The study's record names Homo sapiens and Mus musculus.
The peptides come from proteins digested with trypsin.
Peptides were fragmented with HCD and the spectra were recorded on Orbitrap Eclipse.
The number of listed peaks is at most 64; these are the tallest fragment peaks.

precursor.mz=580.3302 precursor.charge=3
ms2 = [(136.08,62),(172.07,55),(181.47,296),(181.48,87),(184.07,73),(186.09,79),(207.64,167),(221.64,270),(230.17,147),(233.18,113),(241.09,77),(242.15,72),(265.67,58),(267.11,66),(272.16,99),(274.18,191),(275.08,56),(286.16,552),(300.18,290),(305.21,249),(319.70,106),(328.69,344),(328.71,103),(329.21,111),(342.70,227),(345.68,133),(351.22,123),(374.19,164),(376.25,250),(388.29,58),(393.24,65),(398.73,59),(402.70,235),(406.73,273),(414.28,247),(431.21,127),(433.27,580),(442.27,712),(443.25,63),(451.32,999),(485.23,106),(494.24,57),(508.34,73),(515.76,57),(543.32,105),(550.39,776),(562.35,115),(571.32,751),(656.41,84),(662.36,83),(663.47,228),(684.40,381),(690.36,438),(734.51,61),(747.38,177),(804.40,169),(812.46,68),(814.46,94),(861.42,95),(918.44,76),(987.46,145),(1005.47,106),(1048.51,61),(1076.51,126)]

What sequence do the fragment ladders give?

The precursor is at m/z 580.3302, its charge is 3+, and its neutral mass is 1737.969 Da.

Beginning at water plus a proton (19.018), read the y ions from the C-terminus:
y1 451.32: +432.30 = K(+304.21)
y2 550.39: +99.07 = V
y3 663.47: +113.08 = L/I
y4 734.51: +71.04 = A
Taking the last y ion from MH+ leaves 1004.47 = unidentified residues

b series from the N-terminal end, starting value H+ (1.007):
b1 376.25: +375.24 = A with the terminal +304.21
b2 433.27: +57.02 = G
b4 690.36: +257.09 = a gap that may be C(+57.02) + P, or E + Q (this step gives no order)
b5 747.38: +57.02 = G
b6 804.40: +57.02 = G
b7 861.42: +57.02 = G
b8 918.44: +57.02 = G
b9 1005.47: +87.03 = S
b10 1076.51: +71.04 = A
Delta mass, final b ion to full peptide (MH+ minus water): 644.46 = unidentified residues

Together the steps give [TMTpro]-AG[257.09 Da]GGGGSALVK[TMTpro], with each open stretch written as its mass. Any L could be I.

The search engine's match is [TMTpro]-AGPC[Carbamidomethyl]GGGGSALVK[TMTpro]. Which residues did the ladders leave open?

Gap 257.09 -> PC[Carbamidomethyl] (257.083)
The peptide's calculated mass is 1737.969 Da.

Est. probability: 99%
Matched peaks:
* 172.07 = GGG internal
* 275.08 = C[Carbamidomethyl]GG internal
* 305.21 = whole tag
* 376.25 = b1
* 433.27 = b2
* 451.32 = y1
* 550.39 = y2
* 662.36 = a4
* 663.47 = y3
* 690.36 = b4
* 734.51 = y4
* 747.38 = b5
* 804.40 = b6
* 861.42 = b7
* 918.44 = b8
* 987.46 = b9-H2O
* 1005.47 = b9
* 1048.51 = a10
* 1076.51 = b10